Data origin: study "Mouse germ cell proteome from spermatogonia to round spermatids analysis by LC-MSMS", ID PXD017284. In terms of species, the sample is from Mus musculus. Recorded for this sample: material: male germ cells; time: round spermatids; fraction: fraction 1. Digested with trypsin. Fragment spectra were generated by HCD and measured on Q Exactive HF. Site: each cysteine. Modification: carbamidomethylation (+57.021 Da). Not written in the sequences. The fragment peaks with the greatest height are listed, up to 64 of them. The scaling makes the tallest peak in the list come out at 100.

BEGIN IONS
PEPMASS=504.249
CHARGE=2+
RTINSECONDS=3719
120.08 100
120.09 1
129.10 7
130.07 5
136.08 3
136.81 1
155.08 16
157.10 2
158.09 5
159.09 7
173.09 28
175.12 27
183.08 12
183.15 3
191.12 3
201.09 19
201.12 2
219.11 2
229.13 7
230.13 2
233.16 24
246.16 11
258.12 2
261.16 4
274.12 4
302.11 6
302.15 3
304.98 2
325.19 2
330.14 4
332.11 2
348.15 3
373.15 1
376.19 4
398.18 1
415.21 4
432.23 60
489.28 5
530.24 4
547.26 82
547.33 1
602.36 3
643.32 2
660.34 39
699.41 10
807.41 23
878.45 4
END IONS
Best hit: EAFIDWAR
P(correct): 0.99
Mods: none
Molecular formula: C47H66N12O13
Matched intensity: 87%
Protein: ERO1-like protein beta (Ero1b, Q8R2E9)
Species: Mus musculus
Annotation: imm F (120.08) | y1-NH3 (158.09) | imm W (159.09) | a2 (173.09) | y1 (175.12) | b2-H2O (183.08) | int AF-CO (191.12) | b2 (201.09) | int AF (219.11) | y2-NH3 (229.13) | int WA-CO (230.13) | int FI-CO (233.16) | y2 (246.16) | int WA (258.12) | int FI (261.16) | int DW-CO (274.12) | int DW (302.11) | b3-H2O (330.14) | b3 (348.15) | int FID (376.19) | y3-NH3 (415.21) | y3 (432.23) | y4-NH3 (530.24) | y4 (547.26) | y5-NH3 (643.32) | y5 (660.34) | y6 (807.41) | y7 (878.45)